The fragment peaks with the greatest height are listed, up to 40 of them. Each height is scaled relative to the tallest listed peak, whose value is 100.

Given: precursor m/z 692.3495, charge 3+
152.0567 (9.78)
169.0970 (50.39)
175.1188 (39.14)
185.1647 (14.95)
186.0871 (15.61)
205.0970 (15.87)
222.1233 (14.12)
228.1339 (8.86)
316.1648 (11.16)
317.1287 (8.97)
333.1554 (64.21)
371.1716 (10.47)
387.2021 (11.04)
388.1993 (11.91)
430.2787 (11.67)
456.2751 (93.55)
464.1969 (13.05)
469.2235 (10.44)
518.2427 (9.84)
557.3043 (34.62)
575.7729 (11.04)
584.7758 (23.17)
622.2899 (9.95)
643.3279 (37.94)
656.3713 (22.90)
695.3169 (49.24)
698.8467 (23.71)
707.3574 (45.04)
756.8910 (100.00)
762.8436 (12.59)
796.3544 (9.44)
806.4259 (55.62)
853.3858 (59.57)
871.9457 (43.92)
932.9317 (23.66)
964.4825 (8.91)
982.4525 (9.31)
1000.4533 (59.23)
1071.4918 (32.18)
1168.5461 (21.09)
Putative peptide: FGQMVVQGDSDVRPEAIAR
Chance of being right: 0.99
Precursor error: +0.0 ppm; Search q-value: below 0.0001; Protein match: Outer membrane protein, OMP85 family (SPO0868, Q5LV34); Position in protein: 205-223; Taxon: Ruegeria pomeroyi; Observed mass: 2074.027 Da
Explained peaks:
y_14++ 756.8910
y_8++ 456.2751
b_3 333.1554
y_15++ 806.4259
y_13++ 707.3574
y_16++ 871.9457
y_1 175.1188
y_12++ 643.3279
y_10++ 557.3043
y_13-NH3++ 698.8467
y_6 656.3713
b_2 205.0970
int GQ 186.0871
b_4 464.1969
y_4 430.2787
int GQM 317.1287
y_18++ 964.4825
int VQ 228.1339

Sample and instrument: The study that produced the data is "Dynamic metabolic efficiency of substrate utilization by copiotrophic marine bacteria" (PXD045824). Organisms in this study: Alteromonas macleodii and Ruegeria pomeroyi DSS-3. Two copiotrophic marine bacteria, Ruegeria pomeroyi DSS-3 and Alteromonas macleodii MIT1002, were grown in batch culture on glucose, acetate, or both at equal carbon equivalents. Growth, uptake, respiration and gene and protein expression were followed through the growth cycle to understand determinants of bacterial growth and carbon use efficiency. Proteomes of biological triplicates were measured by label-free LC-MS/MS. Recorded for this sample: strain: DSS-3; material: cells; medium: glucose + acetate. The protease used was trypsin. The instrument was Orbitrap Fusion.